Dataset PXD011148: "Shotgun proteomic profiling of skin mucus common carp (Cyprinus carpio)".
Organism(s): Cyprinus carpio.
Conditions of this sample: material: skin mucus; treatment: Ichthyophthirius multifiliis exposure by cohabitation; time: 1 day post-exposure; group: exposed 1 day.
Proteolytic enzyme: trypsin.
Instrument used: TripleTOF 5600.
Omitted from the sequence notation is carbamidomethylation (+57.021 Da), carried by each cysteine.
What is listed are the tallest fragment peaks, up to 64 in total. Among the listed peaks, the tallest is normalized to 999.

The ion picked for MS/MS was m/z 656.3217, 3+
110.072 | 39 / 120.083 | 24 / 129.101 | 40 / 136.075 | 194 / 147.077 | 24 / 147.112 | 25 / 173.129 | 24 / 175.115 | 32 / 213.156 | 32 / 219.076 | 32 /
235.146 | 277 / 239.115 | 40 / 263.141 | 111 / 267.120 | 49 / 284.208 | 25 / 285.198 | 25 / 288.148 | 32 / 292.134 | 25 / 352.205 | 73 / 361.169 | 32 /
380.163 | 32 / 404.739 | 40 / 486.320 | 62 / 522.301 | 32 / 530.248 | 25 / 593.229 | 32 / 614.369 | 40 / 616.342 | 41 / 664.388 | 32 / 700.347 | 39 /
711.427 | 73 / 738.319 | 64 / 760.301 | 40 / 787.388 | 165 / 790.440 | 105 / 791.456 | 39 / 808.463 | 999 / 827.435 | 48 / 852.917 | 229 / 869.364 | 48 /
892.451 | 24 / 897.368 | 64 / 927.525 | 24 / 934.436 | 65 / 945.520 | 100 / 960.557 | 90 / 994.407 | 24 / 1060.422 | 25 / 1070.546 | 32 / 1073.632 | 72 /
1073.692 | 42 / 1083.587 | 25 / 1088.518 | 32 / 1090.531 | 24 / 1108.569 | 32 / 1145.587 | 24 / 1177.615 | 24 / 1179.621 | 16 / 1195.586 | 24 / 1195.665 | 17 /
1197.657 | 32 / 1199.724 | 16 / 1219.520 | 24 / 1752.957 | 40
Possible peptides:
- VYMSSGFSYHPPQPTIR (high)
Mods: none; Calculated mass: 1965.9407 Da; Share of listed intensity explained: 60%; Observed mass: 1965.943 Da
Annotated peaks: 614.369 -> y5 | 711.427 -> y6 | 808.463 -> y7 | 404.739 -> y7^2 | 945.520 -> y8 | 1108.569 -> y9 | 700.347 -> y12^2 | 787.388 -> y14^2 | 852.917 -> y15^2 | 934.436 -> y16^2 | 263.141 -> b2 | 791.456 -> y7-17 | 927.525 -> y8-18 | 1177.615 -> y10-18 | 235.146 -> a2 | 110.072 -> H immonium | 120.083 -> F immonium | 136.075 -> Y immonium